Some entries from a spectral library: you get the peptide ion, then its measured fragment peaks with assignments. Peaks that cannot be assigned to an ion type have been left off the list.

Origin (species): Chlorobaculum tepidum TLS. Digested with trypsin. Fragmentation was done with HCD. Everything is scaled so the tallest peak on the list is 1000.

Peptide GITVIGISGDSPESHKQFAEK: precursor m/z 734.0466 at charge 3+
1. 201.124 (373) internal TV
2. 227.103 (96) internal PE
3. 254.150 (1000) b3-H2O+
4. 258.145 (405) y2-H2O+
5. 260.087 (177) internal SGD
6. 272.161 (630) b3+
7. 276.155 (138) y2+
8. 343.234 (120) a4+
9. 347.193 (194) y3+
10. 353.219 (636) b4-H2O+
11. 371.230 (327) b4+
12. 494.262 (161) y4+
13. 600.805 (229) y10++
14. 622.322 (110) y5+
15. 644.321 (473) y11++
16. 750.415 (205) y6+
17. 773.862 (481) y14++
18. 858.916 (486) y16++
19. 887.469 (171) y7+
20. 915.454 (137) y17++
21. 915.960 (246) y17++ isotope
22. 974.514 (174) y8+
23. 1200.603 (349) y10+
24. 1287.631 (185) y11+
25. 1459.677 (113) y13+
26. 1546.721 (156) y14+
27. 1547.734 (177) y14+ isotope
Estimated confidence: high, 99%

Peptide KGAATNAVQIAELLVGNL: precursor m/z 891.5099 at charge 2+
1. 185.129 (68) internal IA
2. 186.123 (62) b2+
3. 201.087 (204) internal AE
4. 229.118 (111) y2-NH3+
5. 240.134 (123) b3-NH3+
6. 242.151 (81) internal QI
7. 246.144 (89) y2+
8. 286.138 (69) y3-NH3+
9. 303.166 (62) y3+
10. 314.171 (195) internal IAE
11. 402.235 (82) y4+
12. 421.230 (463) b9++
13. 427.255 (139) internal IAEL
14. 477.772 (705) b10++
15. 513.290 (424) b11++
16. 577.812 (290) b12++
17. 586.331 (80) a7+
18. 614.326 (164) b7+
19. 713.393 (287) b8+
20. 841.452 (674) b9+
21. 954.536 (316) b10+
22. 1025.574 (244) b11+
23. 1154.617 (1000) b12+
24. 1267.702 (306) b13+
25. 1380.774 (137) b14+
Estimated confidence: high, 99%

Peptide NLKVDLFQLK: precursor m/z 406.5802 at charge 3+
1. 200.139 (343) a2+
2. 211.108 (110) b2-NH3+
3. 228.134 (255) b2+
4. 242.186 (186) y2-H2O+
5. 260.197 (1000) y2+
6. 277.155 (364) b5-NH3++
7. 339.203 (181) b3-NH3+
8. 343.199 (107) internal KVD
9. 370.245 (430) y3-H2O+
10. 371.229 (784) y3-NH3+
11. 388.256 (306) y3+
12. 389.219 (160) internal LFQ
13. 504.243 (113) internal DLFQ
14. 535.324 (650) y4+
15. 552.314 (147) b5-H2O+
16. 553.298 (99) b5-NH3+
17. 570.326 (169) b5+
18. 648.407 (161) y5+
19. 763.437 (246) y6+
20. 862.505 (210) y7+
Estimated confidence: high, 99%